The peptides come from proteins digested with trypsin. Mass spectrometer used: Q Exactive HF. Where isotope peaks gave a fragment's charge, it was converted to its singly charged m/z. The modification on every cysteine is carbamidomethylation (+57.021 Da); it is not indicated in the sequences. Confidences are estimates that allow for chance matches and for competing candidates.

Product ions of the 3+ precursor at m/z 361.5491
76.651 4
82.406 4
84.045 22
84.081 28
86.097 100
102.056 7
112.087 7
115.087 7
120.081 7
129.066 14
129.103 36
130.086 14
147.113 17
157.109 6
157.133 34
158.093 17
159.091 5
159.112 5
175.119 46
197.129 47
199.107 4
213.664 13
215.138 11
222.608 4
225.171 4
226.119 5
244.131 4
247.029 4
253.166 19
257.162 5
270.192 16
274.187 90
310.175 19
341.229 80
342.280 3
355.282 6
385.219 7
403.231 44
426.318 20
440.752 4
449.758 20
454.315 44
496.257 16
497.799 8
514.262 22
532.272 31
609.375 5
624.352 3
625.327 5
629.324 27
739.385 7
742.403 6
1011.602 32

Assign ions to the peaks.
imm L/I at 86.10 | y2 at 274.19 | b3 at 341.23 | y1 at 175.12 | y3 at 403.23 | b4 at 454.32 | a2 at 157.13 | y8 at 1011.60 | y4 at 532.27 | y5 at 629.32 | imm E-H2O at 84.05 | y4-H2O at 514.26 | a4 at 426.32 | y7^2+ at 449.76 | y1-NH3 at 158.09 | int LR at 270.19 | y3-H2O at 385.22 | imm E at 102.06 | imm R-NH3 at 112.09 | y6 at 742.40 | y1-H2O at 157.11 | y2-NH3 at 257.16 | y7-H2O^2+ at 440.75

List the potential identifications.
ALRLPEEVR (very strong)

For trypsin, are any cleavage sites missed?
1 found, after R3.